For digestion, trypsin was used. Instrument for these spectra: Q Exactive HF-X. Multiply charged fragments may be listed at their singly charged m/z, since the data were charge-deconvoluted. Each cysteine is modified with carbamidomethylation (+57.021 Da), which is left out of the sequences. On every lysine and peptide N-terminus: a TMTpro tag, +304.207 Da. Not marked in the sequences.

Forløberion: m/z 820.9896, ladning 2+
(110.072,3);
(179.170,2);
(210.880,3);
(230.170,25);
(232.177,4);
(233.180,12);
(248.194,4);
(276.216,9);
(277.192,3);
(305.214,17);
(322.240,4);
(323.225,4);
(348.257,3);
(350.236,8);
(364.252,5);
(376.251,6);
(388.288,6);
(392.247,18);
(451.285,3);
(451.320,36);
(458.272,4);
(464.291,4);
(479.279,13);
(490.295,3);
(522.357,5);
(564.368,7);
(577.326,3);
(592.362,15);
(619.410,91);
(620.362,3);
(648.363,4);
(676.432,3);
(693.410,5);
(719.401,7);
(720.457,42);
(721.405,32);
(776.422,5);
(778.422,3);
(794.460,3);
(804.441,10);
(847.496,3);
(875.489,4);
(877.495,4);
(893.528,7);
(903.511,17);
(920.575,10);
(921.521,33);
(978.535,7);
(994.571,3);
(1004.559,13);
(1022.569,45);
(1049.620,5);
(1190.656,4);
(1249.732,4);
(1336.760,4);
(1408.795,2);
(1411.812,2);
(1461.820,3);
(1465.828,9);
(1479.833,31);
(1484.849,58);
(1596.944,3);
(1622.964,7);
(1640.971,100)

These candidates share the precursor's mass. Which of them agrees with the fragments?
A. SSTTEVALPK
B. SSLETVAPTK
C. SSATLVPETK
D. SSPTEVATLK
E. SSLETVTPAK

E, namely SSLETVTPAK.

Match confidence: confident, 99%
Peak annotations:
m/z 305.214: cleaved tag
m/z 364.252: a1
m/z 392.247: b1
m/z 451.285: a2
m/z 451.320: y1
m/z 479.279: b2
m/z 522.357: y2
m/z 564.368: a3
m/z 592.362: b3
m/z 619.410: y3
m/z 693.410: a4
m/z 720.457: y4
m/z 721.405: b4
m/z 804.441: b5-H2O
m/z 893.528: a6
m/z 903.511: b6-H2O
m/z 920.575: y6
m/z 921.521: b6
m/z 994.571: a7
m/z 1004.559: b7-H2O
m/z 1022.569: b7
m/z 1049.620: y7
m/z 1190.656: b9
m/z 1249.732: y9
m/z 1640.971: parent